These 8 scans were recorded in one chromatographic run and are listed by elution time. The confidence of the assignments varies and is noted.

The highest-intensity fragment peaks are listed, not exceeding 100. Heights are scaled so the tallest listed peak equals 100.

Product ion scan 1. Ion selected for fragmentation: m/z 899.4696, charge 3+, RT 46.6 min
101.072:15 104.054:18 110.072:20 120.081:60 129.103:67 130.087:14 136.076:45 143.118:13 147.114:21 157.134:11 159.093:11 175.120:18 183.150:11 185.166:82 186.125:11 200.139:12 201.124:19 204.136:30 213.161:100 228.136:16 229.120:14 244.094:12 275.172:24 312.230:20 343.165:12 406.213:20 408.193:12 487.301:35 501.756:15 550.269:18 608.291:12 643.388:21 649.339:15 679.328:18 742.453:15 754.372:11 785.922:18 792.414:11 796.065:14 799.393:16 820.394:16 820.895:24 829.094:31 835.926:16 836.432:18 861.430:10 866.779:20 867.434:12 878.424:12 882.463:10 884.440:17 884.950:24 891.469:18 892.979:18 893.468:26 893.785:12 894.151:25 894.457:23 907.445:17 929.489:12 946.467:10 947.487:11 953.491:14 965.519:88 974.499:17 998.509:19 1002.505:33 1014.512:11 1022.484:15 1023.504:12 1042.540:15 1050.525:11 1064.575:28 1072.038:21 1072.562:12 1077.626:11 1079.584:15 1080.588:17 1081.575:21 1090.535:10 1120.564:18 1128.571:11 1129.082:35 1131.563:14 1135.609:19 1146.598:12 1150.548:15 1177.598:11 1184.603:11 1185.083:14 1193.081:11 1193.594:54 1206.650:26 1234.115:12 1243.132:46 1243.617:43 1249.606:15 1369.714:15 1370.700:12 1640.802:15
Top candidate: no reliable match
Precursor neutral mass: 2695.387 Da

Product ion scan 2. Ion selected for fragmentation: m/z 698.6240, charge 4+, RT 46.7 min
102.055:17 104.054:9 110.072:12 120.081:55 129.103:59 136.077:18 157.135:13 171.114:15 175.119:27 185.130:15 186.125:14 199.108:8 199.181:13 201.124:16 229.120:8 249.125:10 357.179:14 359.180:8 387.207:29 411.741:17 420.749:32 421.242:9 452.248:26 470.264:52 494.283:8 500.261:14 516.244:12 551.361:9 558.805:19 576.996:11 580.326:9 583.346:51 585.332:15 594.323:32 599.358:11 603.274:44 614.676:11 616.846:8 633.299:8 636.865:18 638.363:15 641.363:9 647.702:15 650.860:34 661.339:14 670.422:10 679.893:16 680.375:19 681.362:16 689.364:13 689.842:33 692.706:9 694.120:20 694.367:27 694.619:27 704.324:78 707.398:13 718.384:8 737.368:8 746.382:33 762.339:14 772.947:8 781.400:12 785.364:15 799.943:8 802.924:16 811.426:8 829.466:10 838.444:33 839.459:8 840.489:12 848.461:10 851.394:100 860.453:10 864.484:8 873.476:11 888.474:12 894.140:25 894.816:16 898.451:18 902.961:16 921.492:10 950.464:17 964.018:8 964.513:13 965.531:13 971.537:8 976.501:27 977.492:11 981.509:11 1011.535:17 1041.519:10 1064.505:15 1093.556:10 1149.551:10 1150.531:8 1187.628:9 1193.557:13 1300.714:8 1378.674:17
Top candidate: no confident match
Precursor neutral mass: 2790.467 Da

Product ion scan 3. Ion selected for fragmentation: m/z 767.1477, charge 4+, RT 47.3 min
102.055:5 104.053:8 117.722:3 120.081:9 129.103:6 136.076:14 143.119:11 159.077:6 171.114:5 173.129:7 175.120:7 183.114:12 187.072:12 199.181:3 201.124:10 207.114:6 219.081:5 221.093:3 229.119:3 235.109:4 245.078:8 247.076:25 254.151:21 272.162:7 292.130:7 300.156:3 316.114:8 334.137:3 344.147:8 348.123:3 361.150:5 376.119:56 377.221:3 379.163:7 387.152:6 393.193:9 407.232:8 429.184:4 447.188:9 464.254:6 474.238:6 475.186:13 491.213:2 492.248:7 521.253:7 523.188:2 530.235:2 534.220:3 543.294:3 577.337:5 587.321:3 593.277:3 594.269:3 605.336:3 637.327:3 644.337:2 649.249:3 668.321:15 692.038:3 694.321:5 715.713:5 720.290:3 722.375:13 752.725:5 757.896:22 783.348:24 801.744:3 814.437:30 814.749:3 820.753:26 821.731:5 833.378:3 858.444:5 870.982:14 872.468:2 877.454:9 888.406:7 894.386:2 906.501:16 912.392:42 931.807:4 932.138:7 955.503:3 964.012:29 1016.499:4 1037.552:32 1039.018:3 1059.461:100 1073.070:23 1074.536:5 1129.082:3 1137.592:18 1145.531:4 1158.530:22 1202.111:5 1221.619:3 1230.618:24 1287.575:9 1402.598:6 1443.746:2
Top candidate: LSAYGIGEEAFDAIIAGLKEKGHTAMSER with an M+1 precursor [very high]
From protein: Alcohol dehydrogenase, iron-containing (DVU_2201, Q729Z6)
Precursor neutral mass: 3064.562 Da (M+1 peak)
Fragment ions: imm. E at 102.055 | imm. M at 104.053 | imm. F at 120.081 | imm. Y at 136.076 | internal GI-CO at 143.119 | internal SA at 159.077 | internal GI at 171.114 | a2 at 173.129 | y1 at 175.120 | b2-H2O at 183.114 | internal GE at 187.072 | b2 at 201.124 | internal AY-CO at 207.114 | internal MS at 219.081 | internal YG at 221.093 | internal AY at 235.109 | b3-H2O at 254.151 | b3 at 272.162 | internal AYG at 292.130 | internal IGE at 300.156 | internal GEE at 316.114 | internal MSE at 348.123 | internal SAYG at 379.163 | internal GEEA at 387.152 | a5 at 464.254 | b5-H2O at 474.238 | b5 at 492.248 | y15^3 at 543.294 | a6 at 577.337 | b6-H2O at 587.321 | y5 at 593.277 | b6 at 605.336 | y11^2 at 637.327 | b7-H2O at 644.337 | y19^3 at 692.038 | y6 at 694.321 | y20^3 at 715.713 | y13^2 at 722.375 | y14^2 at 757.896 | y22^3 at 801.744 | y15^2 at 814.437 | y23^3 at 820.753 | y24^3 at 858.444 | y16^2 at 870.982 | y25^3 at 877.454 | y8 at 888.406 | y17^2 at 906.501 | y26^3 at 931.807 | y26^3 isotope at 932.138 | y18-NH3^2 at 955.503 | y18^2 at 964.012 | y9 at 1016.499 | y19^2 at 1037.552 | y20^2 at 1073.070 | y21-NH3^2 at 1129.082 | y21^2 at 1137.592 | y10 at 1145.531 | y22^2 at 1202.111 | y23-H2O^2 at 1221.619 | y23^2 at 1230.618 | y13 at 1443.746

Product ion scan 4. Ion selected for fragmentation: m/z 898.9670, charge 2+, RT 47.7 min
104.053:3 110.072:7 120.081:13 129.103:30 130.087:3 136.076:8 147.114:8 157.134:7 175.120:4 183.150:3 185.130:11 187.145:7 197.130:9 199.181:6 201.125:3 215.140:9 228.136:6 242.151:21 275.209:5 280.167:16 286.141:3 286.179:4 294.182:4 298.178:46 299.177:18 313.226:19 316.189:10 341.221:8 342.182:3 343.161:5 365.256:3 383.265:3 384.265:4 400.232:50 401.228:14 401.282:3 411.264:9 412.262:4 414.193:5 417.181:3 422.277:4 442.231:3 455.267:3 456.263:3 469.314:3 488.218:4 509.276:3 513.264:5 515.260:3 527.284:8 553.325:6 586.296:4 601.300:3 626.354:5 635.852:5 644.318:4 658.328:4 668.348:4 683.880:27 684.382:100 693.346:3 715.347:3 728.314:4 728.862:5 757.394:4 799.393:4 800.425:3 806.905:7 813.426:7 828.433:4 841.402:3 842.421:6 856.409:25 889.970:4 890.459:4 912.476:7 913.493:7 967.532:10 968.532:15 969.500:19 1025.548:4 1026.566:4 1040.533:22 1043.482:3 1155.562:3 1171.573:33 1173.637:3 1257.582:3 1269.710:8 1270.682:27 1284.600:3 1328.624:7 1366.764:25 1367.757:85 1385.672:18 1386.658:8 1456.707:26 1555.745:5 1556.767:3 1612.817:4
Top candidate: unidentified
Precursor neutral mass: 1795.919 Da

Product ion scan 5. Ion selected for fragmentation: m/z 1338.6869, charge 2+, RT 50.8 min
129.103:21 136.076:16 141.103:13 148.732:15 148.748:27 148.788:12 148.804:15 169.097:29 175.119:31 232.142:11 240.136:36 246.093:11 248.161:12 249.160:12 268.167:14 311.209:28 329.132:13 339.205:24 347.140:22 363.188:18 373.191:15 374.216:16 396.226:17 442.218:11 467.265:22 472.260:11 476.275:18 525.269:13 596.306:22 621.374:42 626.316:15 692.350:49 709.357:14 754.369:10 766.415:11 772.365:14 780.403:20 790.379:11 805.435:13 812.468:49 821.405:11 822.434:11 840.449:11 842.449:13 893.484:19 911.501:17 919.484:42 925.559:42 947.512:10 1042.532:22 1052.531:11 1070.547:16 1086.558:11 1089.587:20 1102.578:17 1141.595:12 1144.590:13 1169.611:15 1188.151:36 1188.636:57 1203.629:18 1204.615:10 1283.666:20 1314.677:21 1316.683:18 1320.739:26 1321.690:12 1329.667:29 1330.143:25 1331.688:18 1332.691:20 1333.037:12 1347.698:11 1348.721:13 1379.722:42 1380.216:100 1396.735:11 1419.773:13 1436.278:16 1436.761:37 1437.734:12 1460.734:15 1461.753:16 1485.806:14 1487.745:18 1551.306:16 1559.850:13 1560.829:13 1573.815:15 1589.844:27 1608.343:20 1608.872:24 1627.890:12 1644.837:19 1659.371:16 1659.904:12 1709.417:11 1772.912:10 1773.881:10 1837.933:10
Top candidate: MNTIQTTLQALEQNGINISELDTK with an M+1 precursor [very high]
From protein: Cell wall-binding protein (MMP0692, Q6LZD7)
Precursor neutral mass: 2675.359 Da (M+1 peak)
Fragment ions: y1-H2O at 129.103 | b2 at 246.093 | y2 at 248.161 | b3-H2O at 329.132 | b3 at 347.140 | y3 at 363.188 | b4-H2O at 442.218 | y4 at 476.275 | y6 at 692.350 | b7-H2O at 772.365 | b7 at 790.379 | y7 at 805.435 | y8 at 919.484 | y10 at 1089.587 | y11 at 1203.629 | y12-NH3 at 1314.677 | precursor-NH3^2 at 1329.667 | y12 at 1331.688 | y12 isotope at 1332.691 | y13 at 1460.734 | y14 at 1573.815 | y15 at 1644.837 | y16 at 1772.912

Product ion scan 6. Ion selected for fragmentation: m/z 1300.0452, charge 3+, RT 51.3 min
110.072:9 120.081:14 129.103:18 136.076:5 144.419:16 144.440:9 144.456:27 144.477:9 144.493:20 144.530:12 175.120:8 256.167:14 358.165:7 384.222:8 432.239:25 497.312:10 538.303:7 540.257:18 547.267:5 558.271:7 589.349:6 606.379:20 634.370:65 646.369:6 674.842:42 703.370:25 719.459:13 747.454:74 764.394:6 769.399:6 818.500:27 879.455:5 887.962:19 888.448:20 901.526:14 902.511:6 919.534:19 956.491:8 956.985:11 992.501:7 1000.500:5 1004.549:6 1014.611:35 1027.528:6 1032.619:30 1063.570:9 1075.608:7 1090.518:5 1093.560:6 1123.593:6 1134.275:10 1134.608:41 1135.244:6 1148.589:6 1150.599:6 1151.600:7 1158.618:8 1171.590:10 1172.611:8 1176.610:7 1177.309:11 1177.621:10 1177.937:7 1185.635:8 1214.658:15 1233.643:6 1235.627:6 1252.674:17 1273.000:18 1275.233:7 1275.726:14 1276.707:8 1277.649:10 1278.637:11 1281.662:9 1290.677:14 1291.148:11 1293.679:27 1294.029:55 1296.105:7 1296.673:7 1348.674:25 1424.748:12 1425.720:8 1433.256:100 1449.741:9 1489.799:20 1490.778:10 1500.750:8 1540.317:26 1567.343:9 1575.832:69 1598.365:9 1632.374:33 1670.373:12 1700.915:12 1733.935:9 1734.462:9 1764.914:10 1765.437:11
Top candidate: AALLGAHIATIPFGVLGQLAAHPLTDAGLAAFDRDWAR with an M+1 precursor [high]
From protein: Transaldolase, putative (DVU_1658, Q72BH8)
Precursor neutral mass: 3897.114 Da (M+1 peak)
Fragment ions: imm. H at 110.072 | imm. F at 120.081 | y1 at 175.120 | b3 at 256.167 | y3 at 432.239 | b6 at 497.312 | y4 at 547.267 | a7 at 606.379 | b7 at 634.370 | y12^2 at 674.842 | y5 at 703.370 | a8 at 719.459 | b8 at 747.454 | b9 at 818.500 | y16-NH3^2 at 879.455 | y16^2 at 887.962 | b10-H2O at 901.526 | b10 at 919.534 | y17^2 at 956.491 | y17^2 isotope at 956.985 | b11-H2O at 1014.611 | y19^2 at 1027.528 | b11 at 1032.619 | y9-NH3 at 1090.518 | y22^2 at 1176.610 | y35^3 at 1214.658 | b26^2 at 1275.233 | b26^2 isotope at 1275.726 | y11 at 1277.649 | precursor-H2O^3 at 1293.679 | precursor-NH3^3 at 1294.029 | y12 at 1348.674 | y27-NH3^2 at 1424.748 | y27^2 at 1433.256 | y28^2 at 1489.799 | y29^2 at 1540.317 | y30-NH3^2 at 1567.343 | y30^2 at 1575.832 | y31^2 at 1632.374 | y32^2 at 1700.915 | y34^2 at 1764.914

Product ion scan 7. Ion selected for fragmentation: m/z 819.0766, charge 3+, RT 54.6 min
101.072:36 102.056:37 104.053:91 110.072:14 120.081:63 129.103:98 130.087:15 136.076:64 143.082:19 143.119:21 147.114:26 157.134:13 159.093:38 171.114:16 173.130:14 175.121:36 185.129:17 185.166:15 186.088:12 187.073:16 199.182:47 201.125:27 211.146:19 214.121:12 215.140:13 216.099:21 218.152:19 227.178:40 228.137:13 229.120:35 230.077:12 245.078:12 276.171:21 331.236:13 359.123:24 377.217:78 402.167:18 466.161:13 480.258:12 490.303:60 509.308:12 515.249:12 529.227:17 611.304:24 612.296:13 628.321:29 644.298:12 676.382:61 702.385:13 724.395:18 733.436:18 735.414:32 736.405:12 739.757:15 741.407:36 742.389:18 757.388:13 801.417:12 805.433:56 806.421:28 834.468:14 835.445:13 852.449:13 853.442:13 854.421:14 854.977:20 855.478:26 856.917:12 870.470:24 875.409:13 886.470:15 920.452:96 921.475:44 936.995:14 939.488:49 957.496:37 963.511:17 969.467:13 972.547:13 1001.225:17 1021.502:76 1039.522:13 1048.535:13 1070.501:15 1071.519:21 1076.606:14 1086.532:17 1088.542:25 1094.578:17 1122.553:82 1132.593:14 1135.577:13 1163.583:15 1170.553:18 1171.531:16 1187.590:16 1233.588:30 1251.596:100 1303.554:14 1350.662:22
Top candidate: ILTNADIESM[+15.9949]VETTDEWITTR with an M+1 precursor [high]
From protein: Beta-ketoacyl-[acyl-carrier-protein] synthase III (fabH, Q72CS6)
Precursor neutral mass: 2454.208 Da (M+1 peak)
Fragment ions: imm. E at 102.056 | imm. M at 104.053 | imm. W at 159.093 | y1 at 175.121 | internal NA at 186.088 | internal AD at 187.073 | a2 at 199.182 | internal DI-CO at 201.125 | internal LT at 215.140 | internal TN at 216.099 | b2 at 227.178 | internal DI at 229.120 | internal DE at 245.078 | y2 at 276.171 | y3 at 377.217 | internal TNAD at 402.167 | y4 at 490.303 | b6-NH3 at 611.304 | y5 at 676.382 | b7-NH3 at 724.395 | y6 at 805.433 | b8-H2O at 852.449 | b8-NH3 at 853.442 | b8 at 870.470 | y7 at 920.452 | b9-H2O at 939.488 | b9 at 957.496 | y8 at 1021.502 | b10-H2O at 1086.532 | y9 at 1122.553 | y10-H2O at 1233.588 | y10 at 1251.596 | y11 at 1350.662

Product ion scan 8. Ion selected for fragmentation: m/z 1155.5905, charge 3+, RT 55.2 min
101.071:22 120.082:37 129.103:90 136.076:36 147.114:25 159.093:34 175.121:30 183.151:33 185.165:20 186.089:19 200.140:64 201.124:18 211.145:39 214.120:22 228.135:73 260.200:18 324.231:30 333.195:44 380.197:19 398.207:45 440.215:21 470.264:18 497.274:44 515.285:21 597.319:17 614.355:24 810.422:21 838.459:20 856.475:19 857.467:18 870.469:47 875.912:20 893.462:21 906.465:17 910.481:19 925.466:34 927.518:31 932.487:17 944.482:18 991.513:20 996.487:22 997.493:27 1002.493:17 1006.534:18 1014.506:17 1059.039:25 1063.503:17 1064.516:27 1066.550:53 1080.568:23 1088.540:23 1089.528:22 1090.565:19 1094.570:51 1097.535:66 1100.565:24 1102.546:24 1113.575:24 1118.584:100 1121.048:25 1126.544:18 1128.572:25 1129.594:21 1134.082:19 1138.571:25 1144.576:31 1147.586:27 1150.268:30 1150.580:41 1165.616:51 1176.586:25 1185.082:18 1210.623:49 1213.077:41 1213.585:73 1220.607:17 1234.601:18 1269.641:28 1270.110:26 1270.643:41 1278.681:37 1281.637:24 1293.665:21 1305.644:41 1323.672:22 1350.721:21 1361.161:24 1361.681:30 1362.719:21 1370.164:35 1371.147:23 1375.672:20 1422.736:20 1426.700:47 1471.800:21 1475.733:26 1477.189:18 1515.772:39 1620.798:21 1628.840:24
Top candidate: NLSTVVLEALGQNPDEPVENLITADNTYVWK + a sodium ion in place of a proton (+21.982 Da) (site open) [low]
Precursor neutral mass: 3463.750 Da
Fragment ions: imm. Q at 101.071 | y1-H2O at 129.103 | imm. Y at 136.076 | y1 at 147.114 | imm. W at 159.093 | a2 at 200.140 | b2 at 228.135 | y2 at 333.195 | b4-H2O at 398.207 | internal PVEN at 440.215 | internal ENLI at 470.264 | b5-H2O at 497.274 | b5 at 515.285 | b6-NH3 at 597.319 | b6 at 614.355 | y6 at 810.422 | b8-H2O at 838.459 | b8 at 856.475 | b9-NH3 at 910.481 | b9 at 927.518 | y8 at 996.487 | y8 isotope at 997.493 | y18^2 at 1063.503 | y9 at 1097.535 | y10 at 1210.623 | y21^2 at 1213.077 | y21^2 isotope at 1213.585 | y24-NH3^2 at 1361.161 | y26^2 at 1475.733

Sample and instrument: The study's record names Nitratidesulfovibrio vulgaris str. Hildenborough and Methanococcus maripaludis S2. Experimental condition: material: whole cells; medium: CCMA medium, anaerobic, 37 °C; time: stationary phase. Proteins were digested with trypsin. The measurements used Orbitrap Exploris 480 as the mass spectrometer and HCD for fragmentation.